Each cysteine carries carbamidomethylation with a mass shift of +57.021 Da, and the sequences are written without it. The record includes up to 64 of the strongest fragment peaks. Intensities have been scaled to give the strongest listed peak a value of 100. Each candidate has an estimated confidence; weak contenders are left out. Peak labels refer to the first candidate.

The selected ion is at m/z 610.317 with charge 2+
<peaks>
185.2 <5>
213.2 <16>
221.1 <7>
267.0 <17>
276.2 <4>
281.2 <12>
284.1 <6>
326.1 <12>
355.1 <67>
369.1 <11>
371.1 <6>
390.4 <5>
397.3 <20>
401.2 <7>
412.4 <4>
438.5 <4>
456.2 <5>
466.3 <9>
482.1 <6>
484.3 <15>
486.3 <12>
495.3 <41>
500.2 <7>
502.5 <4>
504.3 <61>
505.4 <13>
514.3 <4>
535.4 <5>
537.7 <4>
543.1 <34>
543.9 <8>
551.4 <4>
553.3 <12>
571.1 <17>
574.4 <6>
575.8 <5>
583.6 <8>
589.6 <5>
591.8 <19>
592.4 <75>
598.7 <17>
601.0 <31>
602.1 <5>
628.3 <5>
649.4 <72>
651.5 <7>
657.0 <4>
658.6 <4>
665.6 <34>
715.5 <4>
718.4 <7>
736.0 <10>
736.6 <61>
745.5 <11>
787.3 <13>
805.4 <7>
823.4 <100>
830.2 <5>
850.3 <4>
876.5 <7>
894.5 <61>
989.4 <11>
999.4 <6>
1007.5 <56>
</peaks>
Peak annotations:
| m/z | ion |
|---|---|
| 276.2 | y2 +TR |
| 390.4 | y3 +N |
| 592.4 | y5 +SD |
| 649.4 | y6 +G |
| 736.6 | y7 +S |
| 823.4 | y8 +S |
| 412.4 | y8++ |
| 894.5 | y9 +A |
| 1007.5 | y10 +L |
| 504.3 | y10++ |
| 213.2 | b2 +LV |
| 326.1 | b3 +L |
| 397.3 | b4 +A |
| 484.3 | b5 +S |
| 628.3 | b7 +SG |
| 715.5 | b8 +S |
| 574.4 | y5-H2O |
| 718.4 | y7-H2O |
| 805.4 | y8-H2O |
| 876.5 | y9-H2O |
| 989.4 | y10-H2O |
| 466.3 | b5-H2O |
| 553.3 | b6-H2O |
| 185.2 | a2 |
| 456.2 | a5 |
| 369.1 | y7++ or a4 |
| 601.0 | parent-H2O++ |
Match: LVLASSGSDNTR
ID confidence: almost certain
Calculated monoisotopic mass: 1218.6204 Da
Matched intensity: 61%
Bonds covered: 9 of 11
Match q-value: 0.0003
Precursor neutral mass: 1218.619 Da

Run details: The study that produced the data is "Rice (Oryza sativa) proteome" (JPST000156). Species of origin: Oryza sativa. Tryptic digests of cultured rice cell proteins, optionally fractionated by SCX or IEF; nanoLC-MS/MS on an LTQ Orbitrap hybrid ion trap-orbitrap. The sample: material: undifferentiated cultured cells; extract: tryptic digest. Proteolysis: trypsin. Note that the instrument was LTQ Orbitrap. Fragments were measured at unit resolution, so match them within 0.5 m/z.